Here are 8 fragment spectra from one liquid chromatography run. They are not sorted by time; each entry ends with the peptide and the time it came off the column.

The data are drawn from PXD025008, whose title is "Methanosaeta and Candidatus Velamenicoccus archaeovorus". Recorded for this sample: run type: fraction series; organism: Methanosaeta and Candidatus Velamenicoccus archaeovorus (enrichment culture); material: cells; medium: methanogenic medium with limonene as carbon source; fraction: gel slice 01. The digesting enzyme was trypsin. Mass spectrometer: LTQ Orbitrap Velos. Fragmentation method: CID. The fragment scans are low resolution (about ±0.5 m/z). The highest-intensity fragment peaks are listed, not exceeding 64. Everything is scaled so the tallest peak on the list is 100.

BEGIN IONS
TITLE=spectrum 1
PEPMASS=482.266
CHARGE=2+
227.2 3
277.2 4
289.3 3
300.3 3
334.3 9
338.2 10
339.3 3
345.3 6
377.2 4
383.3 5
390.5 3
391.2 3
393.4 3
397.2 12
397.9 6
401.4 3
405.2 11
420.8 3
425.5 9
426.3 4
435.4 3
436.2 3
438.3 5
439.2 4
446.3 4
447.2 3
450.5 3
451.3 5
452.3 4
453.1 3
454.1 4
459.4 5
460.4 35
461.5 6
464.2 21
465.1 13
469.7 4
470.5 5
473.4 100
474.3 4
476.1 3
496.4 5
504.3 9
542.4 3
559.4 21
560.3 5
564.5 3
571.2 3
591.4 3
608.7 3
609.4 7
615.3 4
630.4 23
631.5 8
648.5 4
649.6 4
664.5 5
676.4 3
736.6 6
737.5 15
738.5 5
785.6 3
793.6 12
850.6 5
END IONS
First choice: LGYAVDLGR (confidence 99%)
Fragment assignments: [(334.3, "b(3)"), (345.3, "y(3)"), (397.2, "y(7)++"), (405.2, "b(4)"), (460.4, "y(4)"), (461.5, "y(4) M+1"), (473.4, "prec-H2O++"), (504.3, "b(5)"), (559.4, "y(5)"), (560.3, "y(5) M+1"), (591.4, "a(6)"), (630.4, "y(6)"), (631.5, "y(6) M+1"), (793.6, "y(7)"), (850.6, "y(8)")]
Retention time: 39.3 min

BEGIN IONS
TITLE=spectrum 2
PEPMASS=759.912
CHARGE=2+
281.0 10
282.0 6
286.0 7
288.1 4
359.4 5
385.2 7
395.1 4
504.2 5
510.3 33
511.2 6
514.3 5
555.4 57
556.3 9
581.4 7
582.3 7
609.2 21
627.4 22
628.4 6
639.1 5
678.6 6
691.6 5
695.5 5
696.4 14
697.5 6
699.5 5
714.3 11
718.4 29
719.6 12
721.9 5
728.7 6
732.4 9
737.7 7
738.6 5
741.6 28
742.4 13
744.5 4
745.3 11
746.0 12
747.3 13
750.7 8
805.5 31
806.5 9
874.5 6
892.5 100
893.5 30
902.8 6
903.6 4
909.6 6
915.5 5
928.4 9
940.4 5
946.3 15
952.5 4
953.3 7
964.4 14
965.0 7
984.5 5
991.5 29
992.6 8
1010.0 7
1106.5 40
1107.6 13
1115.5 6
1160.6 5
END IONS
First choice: ELGLDVSSYPVALR (confidence 99%)
Fragment assignments: [(288.1, "y(2)"), (359.4, "y(3)"), (385.2, "a(4)"), (510.3, "b(5)-H2O"), (555.4, "y(5)"), (556.3, "y(5) M+1"), (609.2, "b(6)-H2O"), (627.4, "b(6)"), (628.4, "b(6) M+1"), (695.5, "y(13)++"), (696.4, "b(7)-H2O"), (697.5, "b(7)-H2O M+1"), (714.3, "b(7)"), (718.4, "y(6)"), (719.6, "y(6) M+1"), (750.7, "prec-H2O++"), (805.5, "y(7)"), (806.5, "y(7) M+1"), (874.5, "y(8)-H2O"), (892.5, "y(8)"), (893.5, "y(8) M+1"), (964.4, "b(9)"), (991.5, "y(9)"), (992.6, "y(9) M+1"), (1106.5, "y(10)"), (1107.6, "y(10) M+1"), (1160.6, "b(11)")]
Retention time: 61.1 min

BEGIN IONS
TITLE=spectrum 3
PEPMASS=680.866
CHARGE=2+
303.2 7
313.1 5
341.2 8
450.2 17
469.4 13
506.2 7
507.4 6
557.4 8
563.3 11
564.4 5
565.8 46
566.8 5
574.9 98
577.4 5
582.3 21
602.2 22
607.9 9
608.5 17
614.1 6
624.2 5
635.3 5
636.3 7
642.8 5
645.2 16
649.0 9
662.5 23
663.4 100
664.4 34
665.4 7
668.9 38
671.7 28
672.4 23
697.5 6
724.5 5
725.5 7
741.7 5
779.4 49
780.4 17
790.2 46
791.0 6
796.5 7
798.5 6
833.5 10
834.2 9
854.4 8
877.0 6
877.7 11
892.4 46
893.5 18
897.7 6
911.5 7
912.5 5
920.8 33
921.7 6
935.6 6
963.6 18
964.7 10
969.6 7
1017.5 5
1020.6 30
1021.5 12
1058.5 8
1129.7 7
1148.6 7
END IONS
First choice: LVQGALDTLM(+15.99)AGR (confidence 99%)
Fragment assignments: [(303.2, "y(3)"), (341.2, "b(3)"), (450.2, "y(4)"), (469.4, "b(5)"), (563.3, "y(5)"), (574.9, "y(11)++"), (582.3, "b(6)"), (664.4, "y(6)"), (665.4, "y(6) M+1"), (697.5, "b(7)"), (779.4, "y(7)"), (798.5, "b(8)"), (892.4, "y(8)"), (893.5, "y(8) M+1"), (911.5, "b(9)"), (912.5, "b(9) M+1"), (963.6, "y(9)"), (964.7, "y(9) M+1"), (1020.6, "y(10)"), (1021.5, "y(10) M+1"), (1058.5, "b(10)"), (1129.7, "b(11)"), (1148.6, "y(11)")]
Retention time: 42.2 min

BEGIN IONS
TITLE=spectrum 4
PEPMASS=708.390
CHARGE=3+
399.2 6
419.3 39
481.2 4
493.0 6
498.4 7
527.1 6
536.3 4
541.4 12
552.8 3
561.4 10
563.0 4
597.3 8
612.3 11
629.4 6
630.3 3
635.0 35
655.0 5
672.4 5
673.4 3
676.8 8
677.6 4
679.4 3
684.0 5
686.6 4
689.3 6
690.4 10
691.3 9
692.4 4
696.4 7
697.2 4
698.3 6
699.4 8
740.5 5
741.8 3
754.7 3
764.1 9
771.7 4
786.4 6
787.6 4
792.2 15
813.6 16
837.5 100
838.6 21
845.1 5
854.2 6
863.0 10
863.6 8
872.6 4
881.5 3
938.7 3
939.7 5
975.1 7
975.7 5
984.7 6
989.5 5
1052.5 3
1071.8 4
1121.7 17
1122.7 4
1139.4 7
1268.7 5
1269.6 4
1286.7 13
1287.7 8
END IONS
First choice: NNGLVVSSPALSFPQAPVGIR (confidence 99%)
Fragment assignments: [(399.2, "b(4)"), (419.3, "y(8)++"), (498.4, "b(5)"), (536.3, "y(10)++"), (541.4, "y(5)"), (561.4, "b(12)-H2O++"), (597.3, "b(6)"), (612.3, "y(6)"), (635.0, "b(13)-H2O++"), (740.5, "y(7)"), (764.1, "y(15)++"), (792.2, "b(16)++"), (813.6, "y(16)++"), (837.5, "y(8)"), (838.6, "y(8) M+1"), (863.0, "y(17)++"), (975.1, "b(20)++"), (984.7, "y(9)"), (1052.5, "b(11)"), (1121.7, "b(12)-H2O"), (1122.7, "b(12)-H2O M+1"), (1268.7, "b(13)-H2O"), (1286.7, "b(13)"), (1287.7, "b(13) M+1")]
Retention time: 63.1 min

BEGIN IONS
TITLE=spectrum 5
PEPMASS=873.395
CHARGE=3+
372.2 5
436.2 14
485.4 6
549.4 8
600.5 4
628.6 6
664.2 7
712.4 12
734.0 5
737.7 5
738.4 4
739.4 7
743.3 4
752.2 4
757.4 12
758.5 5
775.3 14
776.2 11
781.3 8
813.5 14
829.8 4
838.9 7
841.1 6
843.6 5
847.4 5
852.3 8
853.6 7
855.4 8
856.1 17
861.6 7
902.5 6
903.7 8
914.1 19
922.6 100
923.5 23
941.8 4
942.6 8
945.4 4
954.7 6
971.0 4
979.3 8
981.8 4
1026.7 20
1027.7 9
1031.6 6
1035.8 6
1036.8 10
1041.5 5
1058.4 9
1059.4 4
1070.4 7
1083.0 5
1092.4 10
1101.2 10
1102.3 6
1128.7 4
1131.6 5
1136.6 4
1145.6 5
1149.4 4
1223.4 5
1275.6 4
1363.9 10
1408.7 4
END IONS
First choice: SSATAEDLPDASFAGQQETYLNM(+15.99)R (confidence 99%)
Fragment assignments: [(436.2, "y(3)"), (549.4, "y(4)"), (712.4, "y(5)"), (757.4, "b(8)-H2O"), (758.5, "b(8)-H2O M+1"), (775.3, "b(8)"), (813.5, "y(6)"), (903.7, "b(18)++"), (922.6, "y(16)++"), (942.6, "y(7)"), (979.3, "y(17)++"), (1026.7, "b(20)-H2O++"), (1036.8, "y(18)++"), (1083.0, "b(21)-H2O++"), (1092.4, "b(21)++ or y(19)-H2O++"), (1101.2, "y(19)++"), (1136.6, "y(20)++"), (1145.6, "b(12)")]
Retention time: 52.4 min

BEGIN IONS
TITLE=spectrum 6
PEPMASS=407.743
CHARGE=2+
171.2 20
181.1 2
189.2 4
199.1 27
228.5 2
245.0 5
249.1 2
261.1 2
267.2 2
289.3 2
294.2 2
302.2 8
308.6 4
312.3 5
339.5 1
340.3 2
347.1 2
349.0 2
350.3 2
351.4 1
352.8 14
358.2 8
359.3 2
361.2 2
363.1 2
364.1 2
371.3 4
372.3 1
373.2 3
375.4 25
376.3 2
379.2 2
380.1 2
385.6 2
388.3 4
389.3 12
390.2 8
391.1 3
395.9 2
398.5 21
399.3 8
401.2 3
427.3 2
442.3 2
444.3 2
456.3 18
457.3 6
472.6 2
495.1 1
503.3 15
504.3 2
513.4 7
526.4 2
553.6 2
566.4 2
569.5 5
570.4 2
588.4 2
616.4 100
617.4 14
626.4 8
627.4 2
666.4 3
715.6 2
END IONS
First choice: VVLDVNR (confidence 99%)
Fragment assignments: [(171.2, "a(2)"), (181.1, "b(2)-H2O"), (199.1, "b(2)"), (294.2, "b(3)-H2O"), (312.3, "b(3)"), (358.2, "y(6)++"), (371.3, "y(3)-NH3"), (388.3, "y(3)"), (427.3, "b(4)"), (503.3, "y(4)"), (504.3, "y(4) M+1"), (526.4, "b(5)"), (616.4, "y(5)"), (617.4, "y(5) M+1")]
Retention time: 25.1 min

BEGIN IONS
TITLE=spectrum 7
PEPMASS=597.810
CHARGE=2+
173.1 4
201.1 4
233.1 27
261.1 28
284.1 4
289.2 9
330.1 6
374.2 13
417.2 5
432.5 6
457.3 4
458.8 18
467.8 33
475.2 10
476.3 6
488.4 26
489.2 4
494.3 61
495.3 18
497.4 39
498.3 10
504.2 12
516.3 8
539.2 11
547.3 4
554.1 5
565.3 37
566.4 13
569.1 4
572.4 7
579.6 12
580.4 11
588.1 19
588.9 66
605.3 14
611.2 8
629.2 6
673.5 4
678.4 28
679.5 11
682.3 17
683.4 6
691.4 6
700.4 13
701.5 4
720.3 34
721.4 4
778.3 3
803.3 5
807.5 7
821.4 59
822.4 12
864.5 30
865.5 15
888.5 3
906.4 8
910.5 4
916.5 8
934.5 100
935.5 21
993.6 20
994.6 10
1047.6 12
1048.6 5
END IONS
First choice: FILTDTSQGGR (confidence 99%)
Fragment assignments: [(233.1, "a(2)"), (261.1, "b(2)"), (289.2, "y(3)"), (374.2, "b(3)"), (417.2, "y(4)"), (457.3, "b(4)-H2O"), (467.8, "y(9)++"), (475.2, "b(4)"), (504.2, "y(5)"), (572.4, "b(5)-H2O"), (588.9, "prec-H2O++"), (605.3, "y(6)"), (673.5, "b(6)-H2O"), (691.4, "b(6)"), (720.3, "y(7)"), (721.4, "y(7) M+1"), (778.3, "b(7)"), (803.3, "y(8)-H2O"), (821.4, "y(8)"), (822.4, "y(8) M+1"), (888.5, "b(8)-H2O"), (906.4, "b(8)"), (916.5, "y(9)-H2O"), (934.5, "y(9)"), (935.5, "y(9) M+1"), (1047.6, "y(10)"), (1048.6, "y(10) M+1")]
Retention time: 36.1 min

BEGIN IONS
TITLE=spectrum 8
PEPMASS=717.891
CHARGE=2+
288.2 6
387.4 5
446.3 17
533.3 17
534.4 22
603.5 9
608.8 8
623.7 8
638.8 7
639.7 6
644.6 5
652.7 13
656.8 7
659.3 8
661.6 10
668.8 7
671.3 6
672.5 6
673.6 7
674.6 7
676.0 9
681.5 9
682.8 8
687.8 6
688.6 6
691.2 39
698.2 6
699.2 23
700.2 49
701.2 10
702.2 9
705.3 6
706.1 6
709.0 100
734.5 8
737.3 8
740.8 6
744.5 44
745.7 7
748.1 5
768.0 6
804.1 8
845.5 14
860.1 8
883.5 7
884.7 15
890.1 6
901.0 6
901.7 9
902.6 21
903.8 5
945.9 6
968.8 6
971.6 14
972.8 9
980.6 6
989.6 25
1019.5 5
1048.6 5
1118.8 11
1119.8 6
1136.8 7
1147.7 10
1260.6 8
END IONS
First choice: (+42.01)-AGQFSGTPIFVLR (confidence 99%)
Fragment assignments: [(288.2, "y(2)"), (387.4, "y(3)"), (446.3, "b(4)"), (533.3, "b(5)"), (534.4, "y(4)"), (661.6, "y(12)++"), (691.2, "b(7)"), (709.0, "prec-H2O++"), (744.5, "y(6)"), (745.7, "y(6) M+1"), (845.5, "y(7)"), (883.5, "b(9)-H2O"), (902.6, "y(8)"), (903.8, "y(8) M+1"), (971.6, "y(9)-H2O"), (972.8, "y(9)-H2O M+1"), (989.6, "y(9)"), (1048.6, "b(10)"), (1136.8, "y(10)"), (1147.7, "b(11)")]
Retention time: 73.0 min